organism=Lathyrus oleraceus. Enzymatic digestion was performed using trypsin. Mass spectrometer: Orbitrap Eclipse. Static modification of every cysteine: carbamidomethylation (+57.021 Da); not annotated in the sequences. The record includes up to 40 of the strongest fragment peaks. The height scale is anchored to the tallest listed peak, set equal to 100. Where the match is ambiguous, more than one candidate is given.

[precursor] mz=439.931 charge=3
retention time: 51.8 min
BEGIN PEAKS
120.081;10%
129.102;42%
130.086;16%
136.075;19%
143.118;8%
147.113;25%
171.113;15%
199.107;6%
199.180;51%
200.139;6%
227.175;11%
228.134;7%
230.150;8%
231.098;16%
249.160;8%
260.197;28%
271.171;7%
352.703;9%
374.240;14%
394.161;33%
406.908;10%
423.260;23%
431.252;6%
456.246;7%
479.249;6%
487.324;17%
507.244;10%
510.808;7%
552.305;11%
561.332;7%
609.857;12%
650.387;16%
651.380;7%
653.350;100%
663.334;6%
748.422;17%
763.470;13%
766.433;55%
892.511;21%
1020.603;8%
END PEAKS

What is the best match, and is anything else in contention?
1) VPTKELYLNLK | 0.99

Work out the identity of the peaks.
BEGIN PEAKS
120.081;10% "unknown"
129.102;42% "y(1)-H2O+"
130.086;16% "y(1)-NH3+"
136.075;19% "immonium Y"
143.118;8% "unknown"
147.113;25% "y(1)+"
171.113;15% "unknown"
199.107;6% "unknown"
199.180;51% "unknown"
200.139;6% "unknown"
227.175;11% "unknown"
228.134;7% "unknown"
230.150;8% "unknown"
231.098;16% "unknown"
249.160;8% "unknown"
260.197;28% "y(2)+"
271.171;7% "unknown"
352.703;9% "unknown"
374.240;14% "y(3)+"
394.161;33% "unknown"
406.908;10% "y(10)+++"
423.260;23% "unknown"
431.252;6% "unknown"
456.246;7% "int. PTKE"
479.249;6% "unknown"
487.324;17% "y(4)+"
507.244;10% "unknown"
510.808;7% "y(8)++"
552.305;11% "unknown"
561.332;7% "y(9)++"
609.857;12% "y(10)++"
650.387;16% "y(5)+"
651.380;7% "unknown"
653.350;100% "unknown"
663.334;6% "unknown"
748.422;17% "unknown"
763.470;13% "y(6)+"
766.433;55% "unknown"
892.511;21% "y(7)+"
1020.603;8% "y(8)+"
END PEAKS